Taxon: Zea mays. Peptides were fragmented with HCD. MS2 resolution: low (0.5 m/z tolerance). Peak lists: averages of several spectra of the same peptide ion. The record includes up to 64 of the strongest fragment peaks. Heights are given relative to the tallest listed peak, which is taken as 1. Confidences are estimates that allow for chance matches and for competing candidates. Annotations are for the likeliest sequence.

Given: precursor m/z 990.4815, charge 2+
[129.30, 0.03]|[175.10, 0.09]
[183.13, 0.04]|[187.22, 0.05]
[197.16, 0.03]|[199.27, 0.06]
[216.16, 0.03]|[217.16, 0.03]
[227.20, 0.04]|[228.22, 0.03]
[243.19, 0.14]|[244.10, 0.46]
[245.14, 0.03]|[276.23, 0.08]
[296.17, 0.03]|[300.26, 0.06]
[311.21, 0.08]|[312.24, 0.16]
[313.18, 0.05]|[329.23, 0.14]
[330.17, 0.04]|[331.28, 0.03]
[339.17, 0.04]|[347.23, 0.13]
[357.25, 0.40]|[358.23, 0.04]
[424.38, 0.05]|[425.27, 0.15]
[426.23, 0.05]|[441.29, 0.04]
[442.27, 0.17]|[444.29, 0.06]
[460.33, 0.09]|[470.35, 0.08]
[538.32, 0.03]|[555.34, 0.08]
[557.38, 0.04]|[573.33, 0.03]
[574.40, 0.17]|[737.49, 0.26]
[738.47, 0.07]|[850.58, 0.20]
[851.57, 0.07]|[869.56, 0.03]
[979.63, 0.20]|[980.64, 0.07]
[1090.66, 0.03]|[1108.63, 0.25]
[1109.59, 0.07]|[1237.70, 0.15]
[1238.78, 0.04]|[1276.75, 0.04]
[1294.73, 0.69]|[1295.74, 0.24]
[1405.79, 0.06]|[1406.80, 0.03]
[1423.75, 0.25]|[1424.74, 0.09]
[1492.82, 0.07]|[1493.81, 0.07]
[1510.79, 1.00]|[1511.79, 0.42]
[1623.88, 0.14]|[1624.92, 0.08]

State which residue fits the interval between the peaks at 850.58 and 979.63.
The separation is 129.05, consistent with glutamate (E) at residue mass 129.04.

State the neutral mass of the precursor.
The value is 1978.948 Da, the product of (m/z − 1.00728) and 2.

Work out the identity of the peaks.
175.10,y(1)
276.23,y(2)
347.23,y(3)
460.33,y(4)
574.40,y(5)
737.49,y(6)
850.58,y(7)
979.63,y(8)
1108.63,y(9)
1237.70,y(10)
1294.73,y(11)
1423.75,y(12)
1510.79,y(13)
1623.88,y(14)
244.10,b(3)
357.25,b(4)
470.35,b(5)
1090.66,y(9)-H2O
1276.75,y(11)-H2O
1405.79,y(12)-H2O
1493.81,y(13)-NH3
339.17,b(4)-H2O
216.16,a(3)
329.23,a(4) or y(3)-H2O
442.27,a(5) or y(4)-H2O
358.23,b(4) iso1
738.47,y(6) iso1
851.57,y(7) iso1
980.64,y(8) iso1
1109.59,y(9) iso1
1238.78,y(10) iso1
1295.74,y(11) iso1
1424.74,y(12) iso1
1511.79,y(13) iso1
1624.92,y(14) iso1

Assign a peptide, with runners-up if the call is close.
#1 GGELISEGEEELYNLATR | very strong

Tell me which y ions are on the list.
y1, y2, y3, y4, y5, y6, y7, y8, y9, y10, y11, y12, y13 and y14.

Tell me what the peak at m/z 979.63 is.
The ion at m/z 979.63 is y(8), corresponding to the last 8 residues (ELYNLATR), charge 1+.